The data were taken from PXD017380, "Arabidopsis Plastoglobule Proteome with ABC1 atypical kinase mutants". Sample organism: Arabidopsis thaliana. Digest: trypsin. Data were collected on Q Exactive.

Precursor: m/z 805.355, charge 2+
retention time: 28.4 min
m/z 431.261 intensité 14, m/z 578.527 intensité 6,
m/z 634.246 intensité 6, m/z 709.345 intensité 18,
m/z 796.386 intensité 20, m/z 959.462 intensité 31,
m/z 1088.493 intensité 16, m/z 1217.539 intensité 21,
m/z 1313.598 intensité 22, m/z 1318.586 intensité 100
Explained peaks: {"431.261": "y(4)", "709.345": "y(6)", "796.386": "y(7)", "959.462": "y(8)", "1088.493": "y(9)", "1217.539": "y(10)", "1318.586": "y(11)", "634.246": "b(5)-NH3"}
Assignment: YQTEEYSYDAVNK 0.99
Modified residues: none | Share of listed intensity explained: 89% | Bond coverage: 7 of 12 | Precursor neutral mass: 1608.695 Da